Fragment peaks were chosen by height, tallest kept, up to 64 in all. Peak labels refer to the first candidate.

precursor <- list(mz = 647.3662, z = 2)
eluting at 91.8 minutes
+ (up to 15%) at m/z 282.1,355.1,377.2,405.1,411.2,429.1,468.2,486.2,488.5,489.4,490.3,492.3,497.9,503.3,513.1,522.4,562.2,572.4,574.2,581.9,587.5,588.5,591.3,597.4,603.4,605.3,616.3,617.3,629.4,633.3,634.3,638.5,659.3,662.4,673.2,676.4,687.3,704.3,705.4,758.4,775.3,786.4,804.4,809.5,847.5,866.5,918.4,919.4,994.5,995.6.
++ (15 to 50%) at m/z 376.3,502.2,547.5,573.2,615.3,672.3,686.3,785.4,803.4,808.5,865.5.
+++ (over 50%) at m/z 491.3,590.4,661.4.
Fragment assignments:
| m/z | ion |
|---|---|
| 376.3 | y1 +K(+229.16) |
| 491.3 | y2 +D |
| 590.4 | y3 +V |
| 661.4 | y4 +A |
| 808.5 | y5 +F |
| 865.5 | y6 +G |
| 994.5 | y7 +E |
| 547.5 | y8^2 +V |
| 429.1 | b4 |
| 486.2 | b5 +G |
| 633.3 | b6 +F |
| 704.3 | b7 +A |
| 803.4 | b8 +V |
| 918.4 | b9 +D |
| 572.4 | y3-H2O |
| 847.5 | y6-H2O |
| 282.1 | b3-H2O |
| 411.2 | b4-H2O |
| 468.2 | b5-H2O |
| 615.3 | b6-H2O |
| 686.3 | b7-H2O |
| 785.4 | b8-H2O |
| 605.3 | a6 |
| 676.4 | a7 |
| 638.5 | precursor-H2O^2 |
| 377.2 | y1+i |
| 492.3 | y2+i |
| 591.3 | y3+i |
| 616.3 | b6-H2O+i |
| 634.3 | b6+i |
| 662.4 | y4+i |
| 687.3 | b7-H2O+i |
| 705.4 | b7+i |
| 786.4 | b8-H2O+i |
| 804.4 | b8+i |
| 809.5 | y5+i |
| 866.5 | y6+i |
| 919.4 | b9+i |
| 995.6 | y7+i |
Ranked matches:
1. LSVEGFAVDK(+229.16) (confidence 99%)
Precursor error: -0.0 ppm; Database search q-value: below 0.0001

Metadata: The sample under study is from Homo sapiens. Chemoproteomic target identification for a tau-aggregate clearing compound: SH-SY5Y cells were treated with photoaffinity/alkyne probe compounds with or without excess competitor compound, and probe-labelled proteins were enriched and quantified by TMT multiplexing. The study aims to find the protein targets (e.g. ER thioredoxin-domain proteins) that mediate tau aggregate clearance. Sample details: strain: SH-SY5Y; material: cell lysate; extract: streptavidin enrichment of probe-labelled proteins. Digestion enzyme: trypsin. MS2 spectra: CID, acquired on Orbitrap Fusion Lumos. The fragment scans are low resolution (about ±0.5 m/z).